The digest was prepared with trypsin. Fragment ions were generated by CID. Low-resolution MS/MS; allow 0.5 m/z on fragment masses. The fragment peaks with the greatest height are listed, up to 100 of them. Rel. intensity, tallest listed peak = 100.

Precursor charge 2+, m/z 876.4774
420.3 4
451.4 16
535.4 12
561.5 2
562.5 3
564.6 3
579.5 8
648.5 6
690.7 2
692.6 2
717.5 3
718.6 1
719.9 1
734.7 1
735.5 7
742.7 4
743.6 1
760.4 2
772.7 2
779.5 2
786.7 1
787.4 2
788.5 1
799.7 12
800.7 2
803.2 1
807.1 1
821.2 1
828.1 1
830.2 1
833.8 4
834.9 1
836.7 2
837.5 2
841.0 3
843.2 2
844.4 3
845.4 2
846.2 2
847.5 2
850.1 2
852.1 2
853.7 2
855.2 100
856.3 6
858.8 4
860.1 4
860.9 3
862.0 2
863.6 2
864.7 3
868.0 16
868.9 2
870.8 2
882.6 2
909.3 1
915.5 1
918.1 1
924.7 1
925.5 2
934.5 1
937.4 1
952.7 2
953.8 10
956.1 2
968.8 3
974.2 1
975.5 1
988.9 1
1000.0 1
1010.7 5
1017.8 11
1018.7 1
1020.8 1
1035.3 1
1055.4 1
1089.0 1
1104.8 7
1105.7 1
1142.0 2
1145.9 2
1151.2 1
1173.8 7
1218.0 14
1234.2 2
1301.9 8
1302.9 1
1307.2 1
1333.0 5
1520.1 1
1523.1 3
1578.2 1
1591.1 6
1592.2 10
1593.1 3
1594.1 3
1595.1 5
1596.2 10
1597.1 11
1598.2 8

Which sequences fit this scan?
[+304.2071]-DDLSFAGYQK[+304.2071]
Confidence: 0.99
Other possibilities: none in contention

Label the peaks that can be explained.
b1 420.3, y1 451.4, b2 535.4, y2 579.5, b3 648.5, b4-18 717.5, b4-18 13C 718.6, b4 735.5, y3 742.7, y3 13C 743.6, y4 799.7, y4 13C 800.7, b5-18 864.7, y5 870.8, b6 953.8, b7 1010.7, y6 1017.8, y6 13C 1018.7, y7 1104.8, y7 13C 1105.7, b8 1173.8, y8 1218.0, b9 1301.9, b9 13C 1302.9, y9 1333.0

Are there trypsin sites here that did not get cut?
None were missed.

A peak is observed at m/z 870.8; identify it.
m/z 870.8 represents y5, namely the last 5 residues (AGYQK), charge 1+.

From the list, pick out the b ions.
b1, b2, b3, b4, b6, b7, b8 and b9.